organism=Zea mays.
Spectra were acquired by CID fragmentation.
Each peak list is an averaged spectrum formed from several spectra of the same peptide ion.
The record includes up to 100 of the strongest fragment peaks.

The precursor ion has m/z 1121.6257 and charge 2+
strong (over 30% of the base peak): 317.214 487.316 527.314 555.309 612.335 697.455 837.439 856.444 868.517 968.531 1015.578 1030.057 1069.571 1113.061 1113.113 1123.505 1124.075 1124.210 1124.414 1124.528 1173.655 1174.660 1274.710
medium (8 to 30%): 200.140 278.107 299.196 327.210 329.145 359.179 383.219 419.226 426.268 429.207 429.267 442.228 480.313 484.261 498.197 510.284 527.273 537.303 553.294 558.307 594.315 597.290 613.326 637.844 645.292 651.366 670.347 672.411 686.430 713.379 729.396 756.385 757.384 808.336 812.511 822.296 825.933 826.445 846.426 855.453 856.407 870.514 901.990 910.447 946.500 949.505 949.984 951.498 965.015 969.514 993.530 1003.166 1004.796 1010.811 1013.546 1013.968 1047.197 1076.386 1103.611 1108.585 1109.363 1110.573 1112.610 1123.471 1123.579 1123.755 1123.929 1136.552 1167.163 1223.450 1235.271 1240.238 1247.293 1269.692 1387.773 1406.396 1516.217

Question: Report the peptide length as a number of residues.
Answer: 24 residues.

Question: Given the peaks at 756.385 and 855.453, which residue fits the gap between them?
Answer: The spacing comes out at 99.068. That corresponds to valine (V), residue mass 99.068.

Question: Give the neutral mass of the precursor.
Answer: Taking the proton mass 1.00728 off the m/z and then multiplying by 2 gives 2241.237 Da.

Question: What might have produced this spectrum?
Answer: LAAADLGGSVLTGTFGNPLGIVAK - confident

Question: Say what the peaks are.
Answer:
y2-18: 200.140
y3: 317.214
b4: 327.210
internal AAAD: 329.145
b5: 442.228
internal PLGIV: 480.313
y5: 487.316
a6: 527.314
b6-18: 537.303
b6: 555.309
b7-18: 594.315
b7: 612.335
y13^2: 637.844
b8-18: 651.366
y7: 697.455
b9: 756.385
b10-18: 837.439
b10: 855.453
y9: 868.517
y20-18^2: 949.505
y20-17^2: 949.984
b11: 968.531
y10: 1015.578
b12: 1069.571
b13-18: 1108.585
parent-18^2: 1112.610
parent-17^2: 1113.113
y12: 1173.655
y13: 1274.710
y14: 1387.773

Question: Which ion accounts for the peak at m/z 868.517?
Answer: Ion y9 is the peak at m/z 868.517: the last 9 residues (GNPLGIVAK), charge 1+.

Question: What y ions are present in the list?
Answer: y3, y5, y7, y9, y10, y12, y13 and y14.

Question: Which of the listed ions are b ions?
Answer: b4, b5, b6, b7, b9, b10, b11 and b12.